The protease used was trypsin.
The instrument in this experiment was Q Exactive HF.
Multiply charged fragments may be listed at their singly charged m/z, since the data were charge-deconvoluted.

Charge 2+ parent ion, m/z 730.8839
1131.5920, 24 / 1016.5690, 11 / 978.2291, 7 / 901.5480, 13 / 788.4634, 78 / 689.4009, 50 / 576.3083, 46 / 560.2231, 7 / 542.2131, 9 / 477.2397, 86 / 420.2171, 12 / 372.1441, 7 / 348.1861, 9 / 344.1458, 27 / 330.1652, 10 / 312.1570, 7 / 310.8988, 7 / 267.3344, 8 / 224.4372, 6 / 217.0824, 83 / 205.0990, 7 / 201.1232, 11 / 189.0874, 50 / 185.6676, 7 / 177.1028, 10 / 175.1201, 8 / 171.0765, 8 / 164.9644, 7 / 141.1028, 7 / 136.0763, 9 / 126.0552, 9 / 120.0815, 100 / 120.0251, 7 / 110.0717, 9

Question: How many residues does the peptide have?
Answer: Number of residues: 14.

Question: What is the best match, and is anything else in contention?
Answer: SEIDDIVLVGGSTR
Est. probability: 99%

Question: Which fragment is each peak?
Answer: y1 +R at 175.1201, y4 +GST at 420.2171, y5 +G at 477.2397, y6 +V at 576.3083, y7 +L at 689.4009, y8 +V at 788.4634, y9 +I at 901.5480, y10 +D at 1016.5690, y11 +D at 1131.5920, b2 +SE at 217.0824, b3 +I at 330.1652, b5 +DD at 560.2231, b3-H2O at 312.1570, b5-H2O at 542.2131, a2 at 189.0874, internal-IDD at 344.1458

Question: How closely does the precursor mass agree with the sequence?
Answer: Expected m/z 730.8832; deviation +1.0 ppm.